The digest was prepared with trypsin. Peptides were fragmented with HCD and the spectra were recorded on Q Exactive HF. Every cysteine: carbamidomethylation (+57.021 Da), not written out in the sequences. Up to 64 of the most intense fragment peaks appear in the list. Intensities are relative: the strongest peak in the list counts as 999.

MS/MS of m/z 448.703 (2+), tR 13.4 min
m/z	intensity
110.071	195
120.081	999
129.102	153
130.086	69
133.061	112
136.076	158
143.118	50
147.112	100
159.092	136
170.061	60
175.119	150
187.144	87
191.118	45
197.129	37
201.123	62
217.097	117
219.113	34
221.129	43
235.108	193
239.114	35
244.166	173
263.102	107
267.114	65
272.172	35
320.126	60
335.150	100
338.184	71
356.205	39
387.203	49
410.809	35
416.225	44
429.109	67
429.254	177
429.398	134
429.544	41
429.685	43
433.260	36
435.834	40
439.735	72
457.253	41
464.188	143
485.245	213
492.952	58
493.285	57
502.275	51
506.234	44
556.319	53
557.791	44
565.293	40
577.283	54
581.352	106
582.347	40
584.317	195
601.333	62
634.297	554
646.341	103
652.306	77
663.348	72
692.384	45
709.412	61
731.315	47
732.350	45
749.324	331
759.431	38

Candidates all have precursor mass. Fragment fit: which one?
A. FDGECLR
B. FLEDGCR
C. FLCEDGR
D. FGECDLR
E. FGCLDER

The peptide is FDGECLR (A). A count of matched b and y ions gives 6 for A, 3 for B, 2 for C, 2 for D and 2 for E.

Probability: 85%
Labelled peaks: 120.081 [F immonium]; 175.119 [y(1)]; 235.108 [a(2)]; 263.102 [b(2)]; 320.126 [b(3)]; 577.283 [y(4)]; 634.297 [y(5)]; 731.315 [y(6)-18]; 749.324 [y(6)]